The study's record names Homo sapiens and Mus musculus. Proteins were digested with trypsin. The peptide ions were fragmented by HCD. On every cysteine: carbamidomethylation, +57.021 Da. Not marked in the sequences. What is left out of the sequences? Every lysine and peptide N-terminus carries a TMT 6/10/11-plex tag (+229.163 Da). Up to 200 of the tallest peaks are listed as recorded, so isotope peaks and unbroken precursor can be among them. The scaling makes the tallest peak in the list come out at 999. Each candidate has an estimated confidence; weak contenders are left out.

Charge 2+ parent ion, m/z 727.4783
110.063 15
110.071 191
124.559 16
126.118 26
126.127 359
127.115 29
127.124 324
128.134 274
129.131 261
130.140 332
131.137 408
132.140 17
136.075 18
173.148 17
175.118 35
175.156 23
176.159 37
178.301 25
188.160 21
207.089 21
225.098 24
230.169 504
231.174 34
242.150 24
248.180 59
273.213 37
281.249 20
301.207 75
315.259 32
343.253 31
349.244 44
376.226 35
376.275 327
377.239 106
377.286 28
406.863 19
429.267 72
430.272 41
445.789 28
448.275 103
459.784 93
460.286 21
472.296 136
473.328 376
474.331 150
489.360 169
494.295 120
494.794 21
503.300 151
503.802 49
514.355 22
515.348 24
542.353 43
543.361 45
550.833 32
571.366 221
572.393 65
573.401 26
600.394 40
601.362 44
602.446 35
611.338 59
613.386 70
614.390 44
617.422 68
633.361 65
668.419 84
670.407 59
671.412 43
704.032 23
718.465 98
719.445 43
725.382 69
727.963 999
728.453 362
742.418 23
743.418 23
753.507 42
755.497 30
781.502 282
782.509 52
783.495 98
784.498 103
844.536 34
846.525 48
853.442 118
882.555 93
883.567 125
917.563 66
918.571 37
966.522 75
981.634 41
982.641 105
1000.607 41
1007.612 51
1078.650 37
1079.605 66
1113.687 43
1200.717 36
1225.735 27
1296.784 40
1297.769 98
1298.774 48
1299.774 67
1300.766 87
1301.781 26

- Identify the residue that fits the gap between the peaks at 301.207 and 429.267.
  The separation is 128.060, consistent with glutamine (Q) at residue mass 128.059.

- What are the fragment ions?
  y1 = 376.275; y2 = 473.328; y3 = 572.393; b1 = 301.207; b2 = 429.267; b3 = 542.353; b4 = 613.386; b5 = 670.407; b6 = 783.495; b7 = 882.555; b8 = 981.634; a1 = 273.213; a3 = 514.355; a6 = 755.497; precursor-H2O++ = 718.465; int LAG = 242.150; whole tag = 230.169; tag reporter = 126.118; tag reporter = 126.127; tag reporter = 127.124; tag reporter = 128.134; tag reporter = 129.131; tag reporter = 130.140; tag reporter = 131.137; tag reporter 13C = 132.140; whole tag 13C = 231.174; b2 13C = 430.272; y2 13C = 474.331; y3 13C = 573.401; b4 13C = 614.390; b5 13C = 671.412

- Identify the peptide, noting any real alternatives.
  #1 AQLAGLVVPK 99%
Probably co-isolated: FAYNQLIK (2+), giving b2 = 448.275; y2 = 489.360; y3 = 602.446; b3 = 611.338; b4 = 725.382; b5 = 853.442; b6 = 966.522; y6 = 1007.612; y7 = 1078.650; b7 = 1079.605